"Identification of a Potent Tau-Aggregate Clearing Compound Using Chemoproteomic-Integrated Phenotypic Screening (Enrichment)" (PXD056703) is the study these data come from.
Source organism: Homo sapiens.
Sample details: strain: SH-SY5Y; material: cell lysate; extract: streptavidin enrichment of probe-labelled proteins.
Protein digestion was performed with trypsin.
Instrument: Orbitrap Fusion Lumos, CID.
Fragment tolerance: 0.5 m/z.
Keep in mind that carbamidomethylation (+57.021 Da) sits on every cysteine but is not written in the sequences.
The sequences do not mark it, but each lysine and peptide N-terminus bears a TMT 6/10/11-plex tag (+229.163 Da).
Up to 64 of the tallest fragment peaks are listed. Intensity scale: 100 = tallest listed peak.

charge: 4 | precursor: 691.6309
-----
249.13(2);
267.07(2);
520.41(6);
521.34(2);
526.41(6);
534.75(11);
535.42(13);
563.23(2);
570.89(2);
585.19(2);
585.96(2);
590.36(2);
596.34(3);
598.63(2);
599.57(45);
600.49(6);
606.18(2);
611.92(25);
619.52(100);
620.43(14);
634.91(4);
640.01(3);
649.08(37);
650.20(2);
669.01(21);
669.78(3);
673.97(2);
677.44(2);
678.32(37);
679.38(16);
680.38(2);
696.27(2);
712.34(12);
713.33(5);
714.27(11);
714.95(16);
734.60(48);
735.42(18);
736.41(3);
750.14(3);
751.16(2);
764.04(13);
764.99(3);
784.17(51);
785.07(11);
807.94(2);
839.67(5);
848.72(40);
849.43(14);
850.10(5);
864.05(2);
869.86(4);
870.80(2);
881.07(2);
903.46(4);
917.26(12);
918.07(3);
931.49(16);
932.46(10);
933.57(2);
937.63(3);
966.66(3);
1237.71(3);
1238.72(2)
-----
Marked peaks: y8 at 712.34, y11 at 1237.71, y11 2+ at 619.52, y12 2+ at 669.01, y14 2+ at 784.17, y15 2+ at 848.72, y16 2+ at 917.26, y16 3+ at 611.92, y17 2+ at 966.66, b4 at 678.32, b7 at 931.49, b8 2+ at 534.75, b9 2+ at 599.57, b10 2+ at 649.08, b11 2+ at 714.27, b12 2+ at 764.04, a7 at 903.46, a3 or y9 2+ at 535.42, y13 2+ or y20 3+ at 734.60, b4 iso1 at 679.38, y8 iso1 at 713.33, b7 iso1 at 932.46, y11 iso1 at 1238.72
Assignment: GLYDGPVHEVMVPAKPGSGAPAR (confidence 0.99)
Modifications: only the fixed ones | Formula: C118[13C]8H201N31[15N]2O34S | Cleavages seen: 9 of 22 | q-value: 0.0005 | Protein match: Dihydropyrimidinase-related protein 4 (DPYSL4, O14531) | Organism: Homo sapiens | Precursor neutral mass: 2762.494 Da